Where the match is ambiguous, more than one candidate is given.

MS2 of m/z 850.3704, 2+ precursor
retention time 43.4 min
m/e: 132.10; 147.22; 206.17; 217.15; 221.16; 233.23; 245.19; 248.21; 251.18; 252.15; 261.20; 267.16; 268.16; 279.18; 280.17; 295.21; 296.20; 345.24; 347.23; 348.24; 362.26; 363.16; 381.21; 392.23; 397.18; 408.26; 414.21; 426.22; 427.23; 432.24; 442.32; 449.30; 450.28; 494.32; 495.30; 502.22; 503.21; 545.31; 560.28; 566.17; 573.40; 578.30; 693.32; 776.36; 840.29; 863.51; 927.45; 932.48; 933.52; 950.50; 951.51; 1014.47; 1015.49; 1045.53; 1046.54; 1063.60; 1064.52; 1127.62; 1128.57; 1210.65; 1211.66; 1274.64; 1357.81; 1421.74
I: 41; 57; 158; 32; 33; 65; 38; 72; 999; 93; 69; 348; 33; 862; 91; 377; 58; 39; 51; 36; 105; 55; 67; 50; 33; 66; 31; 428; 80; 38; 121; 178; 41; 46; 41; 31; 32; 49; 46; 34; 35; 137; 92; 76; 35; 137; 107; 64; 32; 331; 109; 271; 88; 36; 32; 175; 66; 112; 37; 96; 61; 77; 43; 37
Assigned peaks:
* 147.22 = y1
* 248.21 = y2
* 362.26 = y3
* 449.30 = y4
* 578.30 = y5
* 693.32 = y6
* 840.29 = y7
* 927.45 = y8
* 1014.47 = y9
* 1127.62 = y10
* 1274.64 = y11
* 1421.74 = y12
* 279.18 = b2
* 426.22 = b3
* 573.40 = b4
* 345.24 = y3-17
* 432.24 = y4-17
* 560.28 = y5-18
* 261.20 = b2-18
* 408.26 = b3-18
* 251.18 = a2
* 545.31 = a4
* 427.23 = b3 13C
* 450.28 = y4 13C
* 1015.49 = y9 13C
* 1128.57 = y10 13C
Peptide: MFFFLSSM[Oxidation]DESNTK
Assignment confidence: very high
Modified residues: oxidation on M8 | Elemental formula: C75H110N16O25S2 | Precursor error: -0.4 ppm | Share of listed intensity explained: 56% | Cleavages seen: 12 of 13 | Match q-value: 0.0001

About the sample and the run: Taxonomy: Apis mellifera. Sample details: material: hemocytes; extract: cell-surface tryptic shaving peptides. Cleaved with trypsin. The measurements used Orbitrap Exploris 240 as the mass spectrometer and HCD for fragmentation. Fragment m/z values are accurate only to about 0.5.